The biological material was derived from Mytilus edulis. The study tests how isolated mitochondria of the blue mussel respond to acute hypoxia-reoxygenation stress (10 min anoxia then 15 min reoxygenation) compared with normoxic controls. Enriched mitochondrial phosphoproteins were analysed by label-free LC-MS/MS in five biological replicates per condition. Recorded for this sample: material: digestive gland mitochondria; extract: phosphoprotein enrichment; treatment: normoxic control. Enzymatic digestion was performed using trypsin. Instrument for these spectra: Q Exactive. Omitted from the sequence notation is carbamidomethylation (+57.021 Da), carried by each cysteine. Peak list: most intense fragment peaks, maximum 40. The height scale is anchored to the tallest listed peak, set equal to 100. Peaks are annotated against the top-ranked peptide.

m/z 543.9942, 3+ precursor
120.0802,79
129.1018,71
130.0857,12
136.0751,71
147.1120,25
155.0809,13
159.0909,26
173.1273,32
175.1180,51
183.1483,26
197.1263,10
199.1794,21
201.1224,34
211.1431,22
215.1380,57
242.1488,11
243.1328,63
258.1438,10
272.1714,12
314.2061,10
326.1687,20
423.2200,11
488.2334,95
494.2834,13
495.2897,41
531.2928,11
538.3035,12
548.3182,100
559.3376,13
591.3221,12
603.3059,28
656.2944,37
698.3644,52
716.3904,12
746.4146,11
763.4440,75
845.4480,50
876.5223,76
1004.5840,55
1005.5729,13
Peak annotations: y1 +R (175.1180); y4 +PIY (548.3182); y6 +SK (763.4440); y7 +L (876.5223); y8 +Q (1004.5840); y9^2+ +I (559.3376); y4-NH3 (531.2928); y6-NH3 (746.4146); y8-NH3^2+ (494.2834); b5-H2O (495.2897); internal SLL (314.2061); Y immonium (136.0751)
Likeliest peptide: QASLLIQLSKPIYR (90%)
Formula: C75H128N20O20
Calculated monoisotopic mass: 1628.9614 Da
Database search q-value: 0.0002
Protein match: CD109 (MEDL_2887, A0A8S3PUP2)
Observed mass: 1628.961 Da